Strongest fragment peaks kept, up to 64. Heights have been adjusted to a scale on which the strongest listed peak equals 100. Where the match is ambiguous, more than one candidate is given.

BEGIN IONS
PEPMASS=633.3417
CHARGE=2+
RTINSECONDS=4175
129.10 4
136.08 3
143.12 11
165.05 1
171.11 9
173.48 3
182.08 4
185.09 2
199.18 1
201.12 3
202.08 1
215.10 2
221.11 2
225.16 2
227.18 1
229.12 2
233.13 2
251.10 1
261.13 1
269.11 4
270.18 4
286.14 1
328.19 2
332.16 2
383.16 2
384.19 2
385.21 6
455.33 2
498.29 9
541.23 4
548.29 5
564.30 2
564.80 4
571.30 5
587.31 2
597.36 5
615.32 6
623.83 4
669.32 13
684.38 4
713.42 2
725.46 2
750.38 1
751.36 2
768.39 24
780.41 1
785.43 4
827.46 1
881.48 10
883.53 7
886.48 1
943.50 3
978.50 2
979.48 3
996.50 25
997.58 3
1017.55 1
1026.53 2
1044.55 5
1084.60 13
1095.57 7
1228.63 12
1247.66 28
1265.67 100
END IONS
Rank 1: GLVDIVKGTNSY, probability 0.99
Molecular formula: C56H92N14O19
Monoisotopic mass: 1264.6663 Da
Error: +2.0 ppm
Backbone bonds with an ion: 9 of 11
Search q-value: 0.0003
Species: Homo sapiens
Observed mass: 1264.669 Da
Order not fixed by the main ion series: G1-L2, G8-T9
Peak labels: imm Y 136.08 | a2 143.12 | b2 171.11 | y1 182.08 | int(DI-CO) 201.12 | int(NS) 202.08 | int(VD) 215.10 | int(DI) 229.12 | y2-H2O 251.10 | y2 269.11 | b3 270.18 | int(LVD) 328.19 | y3 383.16 | b4 385.21 | b5 498.29 | y5 541.23 | y10(2+) 548.29 | b6 597.36 | y6 669.32 | b7 725.46 | y7-H2O 750.38 | y7-NH3 751.36 | y7 768.39 | y8 881.48 | b9 883.53 | y9-H2O 978.50 | y9-NH3 979.48 | y9 996.50 | b10 997.58 | b11 1084.60 | y10 1095.57 | precursor 1265.67
Probable second peptide in the scan: RLWDLTTGTTT [z=2] - y2 221.11 | b4 571.30 | b5 684.38 | b6 785.43 | b7 886.48 | b8 943.50 | b9 1044.55

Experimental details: The origin of the sample is Homo sapiens. Sample conditions: run type: fraction series; strain: SK-N-MC expressing HLA-A*02:01; material: cells; health: Ewing sarcoma; treatment: untreated; extract: HLA class I peptides (bb7.2 immunoprecipitation); fraction: 1. Measurement was carried out with no protease digestion. Acquired on Orbitrap Fusion.